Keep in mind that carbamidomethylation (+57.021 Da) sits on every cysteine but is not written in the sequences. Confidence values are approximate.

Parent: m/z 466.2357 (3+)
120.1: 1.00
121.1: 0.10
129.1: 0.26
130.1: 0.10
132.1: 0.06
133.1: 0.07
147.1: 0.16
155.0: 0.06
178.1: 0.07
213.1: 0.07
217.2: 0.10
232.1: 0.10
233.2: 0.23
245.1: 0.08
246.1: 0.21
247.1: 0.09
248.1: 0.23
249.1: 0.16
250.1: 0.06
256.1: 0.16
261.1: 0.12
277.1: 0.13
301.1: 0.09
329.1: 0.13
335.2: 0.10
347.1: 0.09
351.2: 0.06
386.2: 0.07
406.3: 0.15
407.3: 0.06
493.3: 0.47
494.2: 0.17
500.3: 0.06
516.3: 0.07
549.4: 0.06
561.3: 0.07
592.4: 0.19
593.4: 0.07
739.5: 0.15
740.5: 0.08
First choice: IFENGPFVSCVK
Probability: 0.99
Competing matches: none
Modifications: only the fixed ones | Monoisotopic mass: 1395.6857 Da | Error: -0.3 ppm | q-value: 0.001 | Measured neutral mass: 1395.685 Da | Order not fixed by the main ion series: I1-F2, E3-G5
Marked peaks:
- F immonium, 120.1
- y4, 493.3
- y1-H2O, 129.1
- a2, 233.2
- y2, 246.1
- y5, 592.4
- y4 13C, 494.2
- y1, 147.1
- y3, 406.3
- y6, 739.5
- b2, 261.1
- y6 13C, 740.5
- b5, 561.3
- y5 13C, 593.4
- y3 13C, 407.3

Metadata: Digestion protease: trypsin. Ions fragmented via HCD. The fragment scans are low resolution (about ±0.5 m/z).